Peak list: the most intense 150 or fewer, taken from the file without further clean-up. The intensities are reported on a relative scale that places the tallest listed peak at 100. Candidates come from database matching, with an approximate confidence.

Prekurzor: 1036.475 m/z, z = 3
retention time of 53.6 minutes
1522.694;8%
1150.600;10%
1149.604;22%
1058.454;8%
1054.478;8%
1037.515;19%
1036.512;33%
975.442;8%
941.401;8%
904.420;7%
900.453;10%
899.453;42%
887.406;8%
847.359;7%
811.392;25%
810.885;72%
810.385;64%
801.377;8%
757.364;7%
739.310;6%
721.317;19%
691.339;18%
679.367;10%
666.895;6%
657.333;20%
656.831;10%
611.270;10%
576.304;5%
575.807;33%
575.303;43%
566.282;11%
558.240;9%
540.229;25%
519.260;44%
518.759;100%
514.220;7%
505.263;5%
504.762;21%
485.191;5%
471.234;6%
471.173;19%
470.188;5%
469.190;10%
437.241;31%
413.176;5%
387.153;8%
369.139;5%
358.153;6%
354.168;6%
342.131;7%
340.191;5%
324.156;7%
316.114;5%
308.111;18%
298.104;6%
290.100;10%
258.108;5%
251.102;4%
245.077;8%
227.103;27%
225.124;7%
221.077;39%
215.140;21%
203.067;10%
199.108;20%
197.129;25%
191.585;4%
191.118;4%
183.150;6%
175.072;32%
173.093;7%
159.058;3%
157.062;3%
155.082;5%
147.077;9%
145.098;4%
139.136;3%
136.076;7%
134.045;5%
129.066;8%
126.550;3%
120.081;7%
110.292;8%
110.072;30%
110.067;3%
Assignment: EIEDAAQFATADPEPPLEELGYHIYSSD 90%
Mods: none | Molecular formula: C138H199N31O51 | Source protein: Pyruvate dehydrogenase E1 component subunit alpha, somatic form, mitochondrial (PDHA1, P08559) | Organism: Homo sapiens | Neutral mass: 3106.403 Da | Residues whose order the peaks leave open: E1-A5, A6-A9, T10-E14, P16-E19, G21-Y22, H23-I24
Annotated peaks:
* 110.072 = imm. H
* 120.081 = imm. F
* 134.045 = y1+
* 136.076 = imm. Y
* 203.067 = y2-H2O+
* 215.140 = a2+
* 221.077 = y2+
* 225.124 = b2-H2O+
* 258.108 = DAA internal
* 290.100 = y3-H2O+
* 298.104 = EDA-H2O internal
* 308.111 = y3+
* 316.114 = EDA internal
* 324.156 = PEP internal
* 342.131 = DPE internal
* 354.168 = b3-H2O+
* 358.153 = GYH internal
* 387.153 = EDAA internal
* 437.241 = EPPL internal
* 469.190 = b4-H2O+
* 471.173 = y4+
* 471.234 = LGYH internal
* 540.229 = b5-H2O+
* 558.240 = b5+
* 566.282 = PPLEE internal
* 611.270 = b6-H2O+
* 679.367 = PPLEEL internal
* 721.317 = y6+
* 801.377 = y14-H2O++
* 810.385 = y14++
* 810.885 = y14++ iso1
* 811.392 = y14++ iso2
* 941.401 = y8+
* 975.442 = b9+
* 1054.478 = y9+
* 1522.694 = y13+

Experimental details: Organism of origin: Homo sapiens. The fragments were produced by HCD.